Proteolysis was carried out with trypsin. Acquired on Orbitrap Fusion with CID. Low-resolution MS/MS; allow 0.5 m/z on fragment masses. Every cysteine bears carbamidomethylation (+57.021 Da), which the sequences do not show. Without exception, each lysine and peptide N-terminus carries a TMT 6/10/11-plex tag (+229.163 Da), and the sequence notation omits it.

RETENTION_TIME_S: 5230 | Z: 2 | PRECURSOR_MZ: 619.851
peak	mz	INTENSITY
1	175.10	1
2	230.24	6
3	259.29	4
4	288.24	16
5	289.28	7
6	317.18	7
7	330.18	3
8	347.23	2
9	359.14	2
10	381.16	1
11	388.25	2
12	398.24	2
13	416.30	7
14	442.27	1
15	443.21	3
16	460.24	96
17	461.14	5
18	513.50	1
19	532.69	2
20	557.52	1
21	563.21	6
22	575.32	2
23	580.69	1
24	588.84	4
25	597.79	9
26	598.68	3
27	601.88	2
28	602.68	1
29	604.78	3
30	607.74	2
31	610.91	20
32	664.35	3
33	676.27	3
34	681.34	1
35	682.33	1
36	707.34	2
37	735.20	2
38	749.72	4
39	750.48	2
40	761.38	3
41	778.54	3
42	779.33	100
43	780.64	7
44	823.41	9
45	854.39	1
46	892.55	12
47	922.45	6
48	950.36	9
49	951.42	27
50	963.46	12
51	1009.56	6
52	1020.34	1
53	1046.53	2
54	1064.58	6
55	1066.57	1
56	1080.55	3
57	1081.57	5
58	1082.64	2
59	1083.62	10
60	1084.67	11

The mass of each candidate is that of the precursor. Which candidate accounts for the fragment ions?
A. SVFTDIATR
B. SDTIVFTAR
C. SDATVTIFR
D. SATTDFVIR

Final answer: A, SVFTDIATR.

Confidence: 0.99
Ions assigned:
- y1, 175.10
- y5++, 288.24
- b1, 317.18
- y3-NH3, 330.18
- a2, 388.25
- b2-H2O, 398.24
- b2, 416.30
- y4-NH3, 443.21
- y4, 460.24
- y4 13C, 461.14
- b3, 563.21
- parent-H2O++, 610.91
- b4, 664.35
- y6, 676.27
- b5-H2O, 761.38
- b5, 779.33
- y7, 823.41
- b6, 892.55
- y8, 922.45
- b7, 963.46
- b8-H2O, 1046.53
- b8, 1064.58